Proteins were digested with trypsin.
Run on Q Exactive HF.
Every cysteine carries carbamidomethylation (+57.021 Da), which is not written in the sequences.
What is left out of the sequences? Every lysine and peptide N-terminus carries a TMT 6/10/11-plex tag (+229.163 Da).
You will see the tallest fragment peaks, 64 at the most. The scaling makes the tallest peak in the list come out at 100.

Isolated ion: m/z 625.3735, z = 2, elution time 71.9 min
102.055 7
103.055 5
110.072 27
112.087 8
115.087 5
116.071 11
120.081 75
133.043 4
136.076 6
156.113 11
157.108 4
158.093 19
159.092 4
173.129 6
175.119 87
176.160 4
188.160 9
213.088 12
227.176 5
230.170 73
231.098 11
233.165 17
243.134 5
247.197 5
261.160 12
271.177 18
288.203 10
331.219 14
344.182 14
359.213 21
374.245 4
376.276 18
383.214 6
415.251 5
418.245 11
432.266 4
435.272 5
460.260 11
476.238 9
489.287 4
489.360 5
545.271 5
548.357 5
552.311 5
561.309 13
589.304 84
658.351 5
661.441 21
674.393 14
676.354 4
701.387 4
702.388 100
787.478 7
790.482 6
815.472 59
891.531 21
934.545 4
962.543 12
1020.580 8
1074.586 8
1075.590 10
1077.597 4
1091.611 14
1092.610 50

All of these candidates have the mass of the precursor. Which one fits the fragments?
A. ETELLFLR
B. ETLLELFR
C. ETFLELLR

Answer: A

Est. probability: 99%
Explained peaks: {"175.119": "y1", "288.203": "y2", "435.272": "y3", "548.357": "y4", "661.441": "y5", "790.482": "y6", "891.531": "y7", "359.213": "b1", "460.260": "b2", "589.304": "b3", "702.388": "b4", "815.472": "b5", "962.543": "b6", "157.108": "y1-H2O", "158.093": "y1-NH3", "271.177": "y2-NH3", "418.245": "y3-NH3", "432.266": "a2", "561.309": "a3", "674.393": "a4", "787.478": "a5", "934.545": "a6", "213.088": "int TE-H2O", "227.176": "int LL", "231.098": "int TE", "233.165": "int LF-CO", "243.134": "int EL", "261.160": "int LF", "344.182": "int TEL", "374.245": "int LLF", "102.055": "imm E", "112.087": "imm R-NH3", "120.081": "imm F", "230.170": "whole tag"}